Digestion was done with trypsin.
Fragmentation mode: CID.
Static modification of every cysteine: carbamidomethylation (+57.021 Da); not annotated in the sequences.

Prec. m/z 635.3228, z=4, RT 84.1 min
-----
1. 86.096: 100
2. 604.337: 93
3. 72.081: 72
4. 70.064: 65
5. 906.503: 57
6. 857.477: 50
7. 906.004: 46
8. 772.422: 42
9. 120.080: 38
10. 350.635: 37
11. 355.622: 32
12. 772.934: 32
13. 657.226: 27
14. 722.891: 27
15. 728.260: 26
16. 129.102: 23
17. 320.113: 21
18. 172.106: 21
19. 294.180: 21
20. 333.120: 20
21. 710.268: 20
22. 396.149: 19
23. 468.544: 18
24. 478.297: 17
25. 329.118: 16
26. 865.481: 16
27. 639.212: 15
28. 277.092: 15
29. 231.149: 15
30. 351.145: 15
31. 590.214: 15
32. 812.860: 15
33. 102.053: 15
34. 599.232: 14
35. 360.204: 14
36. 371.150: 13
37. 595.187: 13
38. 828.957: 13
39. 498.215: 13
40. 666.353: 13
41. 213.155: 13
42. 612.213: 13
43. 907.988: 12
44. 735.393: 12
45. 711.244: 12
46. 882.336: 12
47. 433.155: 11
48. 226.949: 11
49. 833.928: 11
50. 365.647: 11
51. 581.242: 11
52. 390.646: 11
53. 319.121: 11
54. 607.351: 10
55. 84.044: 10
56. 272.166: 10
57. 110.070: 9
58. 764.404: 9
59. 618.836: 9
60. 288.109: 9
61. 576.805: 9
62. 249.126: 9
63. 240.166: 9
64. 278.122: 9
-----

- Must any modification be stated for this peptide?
  Yes - oxidation on M4.

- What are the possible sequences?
  1) EEHM(ox)NAPGLVIRPDEVQEALFK | almost certain

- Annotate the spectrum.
  imm(L/I): 86.096
y16+++: 604.337
imm(V): 72.081
imm(P): 70.064
y16++ M+1: 906.503
y15++: 857.477
y16++: 906.004
y13++: 772.422
imm(F): 120.080
b5: 657.226
y12++: 722.891
b6: 728.260
y1-H2O: 129.102
b5-H2O++: 320.113
y2: 294.180
M(ox)NA internal: 333.120
b3: 396.149
y4: 478.297
b5++: 329.118
b5-H2O: 639.212
a1: 102.053
y14++: 828.957
b9++: 498.215
y11++: 666.353
y6: 735.393
b6-NH3: 711.244
b8: 882.336
b8-NH3++: 433.155
y5: 607.351
imm(E-H2O): 84.044
imm(H): 110.070

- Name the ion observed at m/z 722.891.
  m/z 722.891, ion y12++, the last 12 residues (IRPDEVQEALFK), charge 2+.

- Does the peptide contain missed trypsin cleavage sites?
  None were missed.

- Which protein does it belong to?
  NADH dehydrogenase, subunit CD (Ubiquinone) (nuoCD, I3R386), residues 36 to 57.